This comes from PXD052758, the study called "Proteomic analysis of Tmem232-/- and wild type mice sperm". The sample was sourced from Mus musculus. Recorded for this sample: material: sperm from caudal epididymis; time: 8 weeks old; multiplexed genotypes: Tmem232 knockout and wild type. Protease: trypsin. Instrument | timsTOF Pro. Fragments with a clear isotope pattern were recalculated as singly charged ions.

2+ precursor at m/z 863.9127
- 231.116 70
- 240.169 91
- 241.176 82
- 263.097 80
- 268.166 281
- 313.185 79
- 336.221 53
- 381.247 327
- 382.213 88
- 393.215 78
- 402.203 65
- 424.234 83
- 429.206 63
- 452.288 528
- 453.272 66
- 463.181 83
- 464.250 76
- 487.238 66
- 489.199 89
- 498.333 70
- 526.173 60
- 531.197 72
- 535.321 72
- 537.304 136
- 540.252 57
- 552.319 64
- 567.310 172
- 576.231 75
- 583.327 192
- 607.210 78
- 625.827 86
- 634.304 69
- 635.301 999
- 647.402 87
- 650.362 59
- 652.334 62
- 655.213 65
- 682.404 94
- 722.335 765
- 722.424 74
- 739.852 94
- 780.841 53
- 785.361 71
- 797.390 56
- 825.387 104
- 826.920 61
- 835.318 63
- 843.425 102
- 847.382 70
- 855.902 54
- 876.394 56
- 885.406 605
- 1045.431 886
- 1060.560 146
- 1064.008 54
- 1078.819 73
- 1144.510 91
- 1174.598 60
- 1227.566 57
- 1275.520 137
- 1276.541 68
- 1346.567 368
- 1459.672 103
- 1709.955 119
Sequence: [Delta:H(2)C(2)]-IQLAMVC[Carbamidomethyl]YSPDFEK
Confidence: probable, 90%
Modified residues: an acetaldehyde adduct on the N-terminus and carbamidomethylation on C7
Intensity explained: 64%
Bonds covered: 8 of 13
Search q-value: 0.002
Source protein: Glutathione S-transferase Mu 2 (Gstm2, P15626)
Observed mass: 1725.811 Da
Ions assigned:
- y5, 635.301
- y8, 1045.431
- y6, 722.335
- y7, 885.406
- b4, 452.288
- y11, 1346.567
- b3, 381.247
- b2, 268.166
- b5, 583.327
- y10, 1275.520
- b7-17, 825.387
- y12, 1459.672
- b6, 682.404
- y9, 1144.510
- a2, 240.169
- internal PDFE, 489.199
- internal YSPD, 463.181
- internal QLA, 313.185
- y13-18^2, 785.361
- internal MV, 231.116